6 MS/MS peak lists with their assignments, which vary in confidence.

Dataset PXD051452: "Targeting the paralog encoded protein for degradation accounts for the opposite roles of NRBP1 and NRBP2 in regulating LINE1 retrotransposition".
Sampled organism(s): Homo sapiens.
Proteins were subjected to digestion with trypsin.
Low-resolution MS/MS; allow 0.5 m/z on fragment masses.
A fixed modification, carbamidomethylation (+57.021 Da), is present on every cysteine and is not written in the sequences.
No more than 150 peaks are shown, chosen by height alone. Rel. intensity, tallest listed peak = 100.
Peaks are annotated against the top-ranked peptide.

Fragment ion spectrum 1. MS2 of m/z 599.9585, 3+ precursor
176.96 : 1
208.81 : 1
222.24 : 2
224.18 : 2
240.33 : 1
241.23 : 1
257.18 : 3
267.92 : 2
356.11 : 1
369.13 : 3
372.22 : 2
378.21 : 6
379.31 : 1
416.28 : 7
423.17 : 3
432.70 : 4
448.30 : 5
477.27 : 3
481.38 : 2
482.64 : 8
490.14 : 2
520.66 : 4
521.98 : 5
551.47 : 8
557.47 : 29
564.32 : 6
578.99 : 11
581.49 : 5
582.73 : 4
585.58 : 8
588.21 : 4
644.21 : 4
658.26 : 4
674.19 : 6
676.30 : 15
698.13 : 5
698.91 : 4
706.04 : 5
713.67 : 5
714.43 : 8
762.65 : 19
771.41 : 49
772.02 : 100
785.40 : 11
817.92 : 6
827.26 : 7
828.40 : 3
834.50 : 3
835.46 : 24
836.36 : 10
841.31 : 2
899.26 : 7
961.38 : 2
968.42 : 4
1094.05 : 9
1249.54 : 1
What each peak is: y4 at 448.30, y12^2 at 658.26, y14^2 +PE at 771.41, y15^2 +K at 835.46, y15^3 at 557.47, b2 +KK at 257.18, b6^2 at 378.21, b12^2 at 676.30, y6-17 at 674.19, y9-18 at 968.42, y14-18^2 or y14-17^2 at 762.65
Sequence: KKPEE(+14.02)EGSAHQDTAEK [outside chance] / KKPEEE(+14.02)GSAHQDTAEK [outside chance]
The peaks do not settle the modification site.
Observed mass: 1796.854 Da

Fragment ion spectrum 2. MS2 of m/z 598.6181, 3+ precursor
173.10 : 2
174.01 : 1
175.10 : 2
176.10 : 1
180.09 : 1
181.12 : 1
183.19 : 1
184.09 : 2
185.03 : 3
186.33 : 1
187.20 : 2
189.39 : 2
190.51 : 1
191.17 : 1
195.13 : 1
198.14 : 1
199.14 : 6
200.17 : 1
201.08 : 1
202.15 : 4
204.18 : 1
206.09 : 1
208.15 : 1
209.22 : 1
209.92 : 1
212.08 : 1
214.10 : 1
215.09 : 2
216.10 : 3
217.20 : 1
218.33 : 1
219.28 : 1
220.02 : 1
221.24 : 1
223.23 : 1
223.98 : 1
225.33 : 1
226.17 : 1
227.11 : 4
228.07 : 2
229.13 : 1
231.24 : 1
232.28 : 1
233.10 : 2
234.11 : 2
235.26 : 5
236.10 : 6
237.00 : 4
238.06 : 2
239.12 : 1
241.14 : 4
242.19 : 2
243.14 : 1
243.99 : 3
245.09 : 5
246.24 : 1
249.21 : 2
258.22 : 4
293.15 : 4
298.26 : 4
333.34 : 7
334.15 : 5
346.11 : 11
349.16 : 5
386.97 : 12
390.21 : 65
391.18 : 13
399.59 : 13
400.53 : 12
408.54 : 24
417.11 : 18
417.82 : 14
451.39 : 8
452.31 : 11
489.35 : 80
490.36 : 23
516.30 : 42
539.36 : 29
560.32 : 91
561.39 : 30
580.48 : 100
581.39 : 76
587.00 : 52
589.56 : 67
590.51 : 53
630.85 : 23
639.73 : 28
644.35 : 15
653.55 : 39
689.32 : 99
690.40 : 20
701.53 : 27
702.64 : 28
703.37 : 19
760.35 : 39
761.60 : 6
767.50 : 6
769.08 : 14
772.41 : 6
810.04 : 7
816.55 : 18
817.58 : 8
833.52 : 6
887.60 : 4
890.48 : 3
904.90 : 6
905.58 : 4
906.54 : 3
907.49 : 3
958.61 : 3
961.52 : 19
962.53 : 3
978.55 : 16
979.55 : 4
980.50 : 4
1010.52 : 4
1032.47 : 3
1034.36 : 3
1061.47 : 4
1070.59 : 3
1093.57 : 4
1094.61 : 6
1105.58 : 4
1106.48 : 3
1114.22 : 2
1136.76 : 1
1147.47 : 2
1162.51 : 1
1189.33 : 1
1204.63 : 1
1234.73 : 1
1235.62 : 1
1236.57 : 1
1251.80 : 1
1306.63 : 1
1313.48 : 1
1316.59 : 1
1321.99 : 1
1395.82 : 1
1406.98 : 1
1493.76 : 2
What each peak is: y1 +R at 175.10, y3 +AS at 333.34, y4 +G at 390.21, y5 +V at 489.35, y6 +A at 560.32, y7 +E at 689.32, y8 +A at 760.35, y9 +W(+31.99) at 978.55, y10 +D at 1093.57, y12^2 +GK at 639.73, y14^2 +EE at 769.08, b2 +TR at 258.22, b4 +EE at 516.30, b6 +GK at 701.53, b7 +D at 816.55, b8 +W(+31.99) at 1034.36, b9 +A at 1105.58, b11^2 +EA at 653.55, b12^2 +V at 702.64, y9-17 at 961.52, y12-18^2 at 630.85, b2-17 at 241.14, b11-18^2 at 644.35, y4+i at 391.18, y5+i at 490.36, y6+i at 561.39, y7+i at 690.40, b7+i at 817.58, y9-17+i at 962.53, y9+i at 979.55
Sequence: TREEGKDW(+31.99)AEAVGASR [probable]
Calculated monoisotopic mass: 1792.8340 Da; Backbone bonds with an ion: 11 of 15; Observed mass: 1792.832 Da

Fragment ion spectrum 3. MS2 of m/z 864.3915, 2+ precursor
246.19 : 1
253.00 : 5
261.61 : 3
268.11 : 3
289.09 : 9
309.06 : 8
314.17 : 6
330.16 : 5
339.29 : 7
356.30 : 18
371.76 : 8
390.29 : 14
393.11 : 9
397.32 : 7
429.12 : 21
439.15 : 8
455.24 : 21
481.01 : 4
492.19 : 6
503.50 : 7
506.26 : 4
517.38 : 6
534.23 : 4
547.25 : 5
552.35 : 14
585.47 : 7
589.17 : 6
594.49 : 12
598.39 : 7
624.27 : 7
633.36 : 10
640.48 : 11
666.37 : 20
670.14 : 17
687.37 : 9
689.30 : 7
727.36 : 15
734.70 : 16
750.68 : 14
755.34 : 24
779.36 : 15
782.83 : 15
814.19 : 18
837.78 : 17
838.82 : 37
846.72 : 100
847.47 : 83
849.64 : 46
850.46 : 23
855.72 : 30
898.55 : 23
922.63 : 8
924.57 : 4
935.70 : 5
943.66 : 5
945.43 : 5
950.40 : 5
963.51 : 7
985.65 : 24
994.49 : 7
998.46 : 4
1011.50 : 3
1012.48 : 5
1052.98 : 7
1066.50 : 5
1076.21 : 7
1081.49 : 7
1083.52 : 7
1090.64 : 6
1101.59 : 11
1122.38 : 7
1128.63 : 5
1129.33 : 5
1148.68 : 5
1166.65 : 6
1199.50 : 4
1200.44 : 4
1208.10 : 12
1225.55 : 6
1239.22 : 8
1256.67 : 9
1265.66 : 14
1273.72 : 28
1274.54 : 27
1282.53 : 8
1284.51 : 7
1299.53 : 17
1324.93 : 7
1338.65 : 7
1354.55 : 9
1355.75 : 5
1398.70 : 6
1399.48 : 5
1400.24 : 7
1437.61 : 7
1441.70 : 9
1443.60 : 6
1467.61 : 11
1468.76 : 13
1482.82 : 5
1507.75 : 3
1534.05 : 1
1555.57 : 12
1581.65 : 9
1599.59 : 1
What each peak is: none
Sequence: unidentified
Observed mass: 1726.768 Da

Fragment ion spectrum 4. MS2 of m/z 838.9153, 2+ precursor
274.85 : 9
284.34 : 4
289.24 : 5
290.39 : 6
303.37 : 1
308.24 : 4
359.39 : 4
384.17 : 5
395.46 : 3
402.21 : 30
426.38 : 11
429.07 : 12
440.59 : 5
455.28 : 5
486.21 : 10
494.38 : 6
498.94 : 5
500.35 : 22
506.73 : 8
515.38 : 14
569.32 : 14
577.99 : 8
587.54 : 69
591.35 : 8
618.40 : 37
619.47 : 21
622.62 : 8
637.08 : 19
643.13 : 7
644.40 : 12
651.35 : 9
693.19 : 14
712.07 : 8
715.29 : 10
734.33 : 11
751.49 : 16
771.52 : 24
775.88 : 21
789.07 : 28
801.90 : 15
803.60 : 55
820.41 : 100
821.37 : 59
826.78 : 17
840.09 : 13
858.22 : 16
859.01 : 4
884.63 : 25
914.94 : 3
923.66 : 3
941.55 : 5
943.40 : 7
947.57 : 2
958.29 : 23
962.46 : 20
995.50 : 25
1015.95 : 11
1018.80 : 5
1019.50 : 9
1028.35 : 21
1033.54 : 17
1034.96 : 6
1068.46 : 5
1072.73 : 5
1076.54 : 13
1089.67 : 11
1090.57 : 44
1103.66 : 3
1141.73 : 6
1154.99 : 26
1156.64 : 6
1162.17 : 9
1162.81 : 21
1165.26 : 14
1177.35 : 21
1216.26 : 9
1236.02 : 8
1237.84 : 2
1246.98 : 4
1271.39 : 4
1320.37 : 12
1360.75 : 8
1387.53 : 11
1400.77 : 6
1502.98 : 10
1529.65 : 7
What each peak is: y2 +DR at 290.39, y4 +PL at 500.35, y5 +S at 587.54, y6 +M(+15.99) at 734.33, y8 +DL at 962.46, y9 +A at 1033.54, y12^2 +FIE at 712.07, b3 +(+26.02)-DLF at 402.21, b4 +I at 515.38, b5 +E at 644.40, b6 +A at 715.29, b8 +DL at 943.40, b9 +M(+15.99) at 1090.57, y5-18 at 569.32, b3-18 at 384.17
Sequence: (+26.02)-DLFIEADLM(+15.99)SPLDR [probable]
Calculated monoisotopic mass: 1675.8127 Da; Backbone bonds with an ion: 9 of 13; Observed mass: 1675.816 Da

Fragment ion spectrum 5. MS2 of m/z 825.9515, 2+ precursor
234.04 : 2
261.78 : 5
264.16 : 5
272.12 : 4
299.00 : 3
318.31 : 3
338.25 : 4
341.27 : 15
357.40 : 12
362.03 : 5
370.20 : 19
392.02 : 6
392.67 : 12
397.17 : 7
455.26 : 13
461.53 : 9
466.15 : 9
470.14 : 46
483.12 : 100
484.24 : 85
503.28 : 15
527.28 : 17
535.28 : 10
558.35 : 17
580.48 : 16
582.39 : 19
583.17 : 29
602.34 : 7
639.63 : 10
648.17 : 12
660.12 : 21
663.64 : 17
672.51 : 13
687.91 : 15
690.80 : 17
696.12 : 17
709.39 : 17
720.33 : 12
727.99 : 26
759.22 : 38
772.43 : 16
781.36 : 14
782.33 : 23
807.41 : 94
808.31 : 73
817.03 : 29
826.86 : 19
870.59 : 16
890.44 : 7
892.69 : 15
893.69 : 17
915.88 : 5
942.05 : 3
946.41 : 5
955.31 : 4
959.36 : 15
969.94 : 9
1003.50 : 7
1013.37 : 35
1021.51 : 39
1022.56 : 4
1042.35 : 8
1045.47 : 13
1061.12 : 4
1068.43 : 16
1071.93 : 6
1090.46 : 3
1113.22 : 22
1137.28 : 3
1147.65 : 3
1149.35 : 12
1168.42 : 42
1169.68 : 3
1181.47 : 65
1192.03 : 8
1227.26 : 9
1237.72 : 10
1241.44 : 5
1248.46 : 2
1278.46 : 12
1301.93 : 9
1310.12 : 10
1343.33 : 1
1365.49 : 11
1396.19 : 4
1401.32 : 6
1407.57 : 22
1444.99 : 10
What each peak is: y4 at 470.14, y5 +I at 583.17, y9 at 1021.51, y10 +F at 1168.42, b4 at 483.12, b6 +FE at 759.22, b8 +PV at 955.31, b9 +L at 1068.43, b10 +I at 1181.47, b11 +P at 1278.46, b12 +E at 1407.57, y9-18 at 1003.50, prec-18^2 at 817.03, y9+i at 1022.56
Sequence: (+26.02)-LDDIFEPVLIPEPK [probable]
Calculated monoisotopic mass: 1649.8916 Da; Backbone bonds with an ion: 8 of 13; Observed mass: 1649.888 Da

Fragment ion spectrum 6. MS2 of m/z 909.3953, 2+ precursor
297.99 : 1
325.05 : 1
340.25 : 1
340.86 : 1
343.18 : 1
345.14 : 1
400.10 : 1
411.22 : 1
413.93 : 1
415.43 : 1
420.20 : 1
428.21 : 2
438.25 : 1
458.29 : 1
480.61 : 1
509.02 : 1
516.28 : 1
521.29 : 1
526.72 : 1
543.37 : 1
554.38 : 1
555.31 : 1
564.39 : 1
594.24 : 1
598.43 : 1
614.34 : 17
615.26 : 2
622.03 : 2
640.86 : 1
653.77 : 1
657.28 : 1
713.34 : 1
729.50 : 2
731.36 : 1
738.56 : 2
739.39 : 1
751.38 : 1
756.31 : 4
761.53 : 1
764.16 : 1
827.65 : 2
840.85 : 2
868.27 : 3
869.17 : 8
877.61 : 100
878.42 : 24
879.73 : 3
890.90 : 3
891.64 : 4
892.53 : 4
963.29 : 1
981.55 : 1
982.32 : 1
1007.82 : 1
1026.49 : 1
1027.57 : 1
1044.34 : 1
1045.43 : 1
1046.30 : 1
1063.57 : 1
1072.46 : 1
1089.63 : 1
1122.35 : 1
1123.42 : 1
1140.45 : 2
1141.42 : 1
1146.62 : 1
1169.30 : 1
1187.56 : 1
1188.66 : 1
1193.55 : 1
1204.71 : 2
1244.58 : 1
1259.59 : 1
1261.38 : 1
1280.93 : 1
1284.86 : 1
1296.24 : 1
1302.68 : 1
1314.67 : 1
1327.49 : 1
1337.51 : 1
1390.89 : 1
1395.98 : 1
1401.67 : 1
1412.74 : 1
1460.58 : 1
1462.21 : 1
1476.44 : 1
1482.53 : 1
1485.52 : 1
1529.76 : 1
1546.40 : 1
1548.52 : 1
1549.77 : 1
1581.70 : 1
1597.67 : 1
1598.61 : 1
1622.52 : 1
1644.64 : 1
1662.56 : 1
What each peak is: y5 at 614.34, y6 +D at 729.50, y17^2 at 868.27, b9 at 756.31, y5+i at 615.26
Sequence: (+26.02)-GGSNGGSNVGM(+15.99)EDGERPR [outside chance]
Observed mass: 1816.776 Da